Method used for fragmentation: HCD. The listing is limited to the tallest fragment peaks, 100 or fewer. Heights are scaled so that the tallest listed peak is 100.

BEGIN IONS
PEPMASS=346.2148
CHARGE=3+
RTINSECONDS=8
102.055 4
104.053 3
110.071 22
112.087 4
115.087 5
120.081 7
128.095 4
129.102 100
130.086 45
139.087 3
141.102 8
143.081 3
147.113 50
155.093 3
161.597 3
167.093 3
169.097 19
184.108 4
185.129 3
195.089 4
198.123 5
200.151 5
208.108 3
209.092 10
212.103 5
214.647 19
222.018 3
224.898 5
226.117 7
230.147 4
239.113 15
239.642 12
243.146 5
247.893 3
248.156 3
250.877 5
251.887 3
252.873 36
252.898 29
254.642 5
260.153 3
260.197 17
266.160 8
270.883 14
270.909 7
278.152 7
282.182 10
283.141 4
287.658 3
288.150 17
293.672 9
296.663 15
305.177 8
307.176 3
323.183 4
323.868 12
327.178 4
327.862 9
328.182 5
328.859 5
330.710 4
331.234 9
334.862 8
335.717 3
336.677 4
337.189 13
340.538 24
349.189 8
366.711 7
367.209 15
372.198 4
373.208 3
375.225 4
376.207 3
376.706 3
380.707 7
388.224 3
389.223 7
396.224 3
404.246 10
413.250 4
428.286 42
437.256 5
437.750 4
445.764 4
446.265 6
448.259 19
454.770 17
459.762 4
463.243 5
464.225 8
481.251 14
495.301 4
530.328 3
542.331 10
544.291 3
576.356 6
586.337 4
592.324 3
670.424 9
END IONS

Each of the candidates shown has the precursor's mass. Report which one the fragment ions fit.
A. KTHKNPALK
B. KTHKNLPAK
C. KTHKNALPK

A, peptide KTHKNPALK. How many b and y ions match? 17 for A, 15 for B and 15 for C.

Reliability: 99%
What each peak is:
ion	m/z
y1-H2O	129.102
y1	147.113
y1-NH3	130.086
y4	428.286
prec-NH3^3	340.538
imm H	110.071
y4^2	214.647
y8^2	454.770
y2	260.197
b3	367.209
b5-NH3^2	296.663
internal THKN	481.251
b4-NH3^2	239.642
y7^2	404.246
internal PAL	282.182
y5	542.331
y3	331.234
y6	670.424
b5^2	305.177
b7^2	389.223
b7-NH3^2	380.707
internal NPA	283.141
b8^2	445.764
b3^2	184.108
b4	495.301
y6^2	335.717
internal NPAL	396.224
b4^2	248.156
b5-NH3	592.324